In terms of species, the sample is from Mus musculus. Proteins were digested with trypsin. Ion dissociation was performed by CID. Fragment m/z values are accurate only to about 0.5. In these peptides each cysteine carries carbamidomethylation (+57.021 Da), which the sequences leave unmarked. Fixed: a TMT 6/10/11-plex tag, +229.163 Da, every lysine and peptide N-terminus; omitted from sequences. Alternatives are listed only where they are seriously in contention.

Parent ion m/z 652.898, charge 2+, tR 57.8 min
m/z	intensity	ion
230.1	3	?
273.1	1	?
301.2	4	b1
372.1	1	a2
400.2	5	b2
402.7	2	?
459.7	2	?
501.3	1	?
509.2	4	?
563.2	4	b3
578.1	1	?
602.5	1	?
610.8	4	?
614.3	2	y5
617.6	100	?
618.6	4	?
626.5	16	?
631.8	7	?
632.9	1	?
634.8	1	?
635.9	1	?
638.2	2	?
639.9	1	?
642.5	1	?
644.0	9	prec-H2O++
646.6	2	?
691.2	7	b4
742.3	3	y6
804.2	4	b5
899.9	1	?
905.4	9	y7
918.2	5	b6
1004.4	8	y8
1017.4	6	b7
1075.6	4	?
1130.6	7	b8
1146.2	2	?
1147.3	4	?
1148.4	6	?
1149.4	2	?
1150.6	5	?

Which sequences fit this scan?
  AVYQINVLR (confidence 99%)

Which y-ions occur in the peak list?
y5, y6, y7 and y8.

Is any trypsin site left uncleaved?
There are none.

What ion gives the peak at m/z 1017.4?
m/z 1017.4 represents b7, namely the first 7 residues (AVYQINV), charge 1+.